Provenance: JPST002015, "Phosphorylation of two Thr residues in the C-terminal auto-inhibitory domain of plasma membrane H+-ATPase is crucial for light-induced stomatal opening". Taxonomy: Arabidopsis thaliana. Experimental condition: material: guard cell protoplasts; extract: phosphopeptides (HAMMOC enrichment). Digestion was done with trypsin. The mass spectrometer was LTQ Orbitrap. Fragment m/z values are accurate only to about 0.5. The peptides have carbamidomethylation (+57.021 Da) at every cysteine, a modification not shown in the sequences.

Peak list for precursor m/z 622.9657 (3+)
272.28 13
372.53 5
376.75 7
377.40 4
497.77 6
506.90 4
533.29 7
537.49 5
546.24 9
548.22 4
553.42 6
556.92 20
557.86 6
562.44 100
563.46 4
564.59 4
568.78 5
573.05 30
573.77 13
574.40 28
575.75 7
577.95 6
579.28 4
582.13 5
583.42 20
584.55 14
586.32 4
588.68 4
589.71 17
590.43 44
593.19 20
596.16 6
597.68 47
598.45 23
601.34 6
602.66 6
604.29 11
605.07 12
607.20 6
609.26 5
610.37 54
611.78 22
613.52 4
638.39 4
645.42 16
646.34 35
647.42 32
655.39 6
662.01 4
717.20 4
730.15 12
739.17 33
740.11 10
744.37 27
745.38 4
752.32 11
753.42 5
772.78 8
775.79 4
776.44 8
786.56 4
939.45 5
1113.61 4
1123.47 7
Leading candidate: KS[+79.9663]PTHIPSYMAPTASAK
Probability correct: 0.90
Other contenders: none in contention
Modified residues: phosphorylation on S2 | Calculated monoisotopic mass: 1865.8747 Da | Mass error: +0.3 ppm | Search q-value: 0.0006
Peak identities:
ion	m/z
b5-H3PO4	533.29
b9^2	546.24
y11^2	562.44
y6	574.40
p-H3PO4^3	590.43
b10^2	611.78
y7	645.42
b6-H3PO4	646.34
b6	744.37
b6+i	745.38
y8	776.44
y15^2	786.56
y9	939.45
y11	1123.47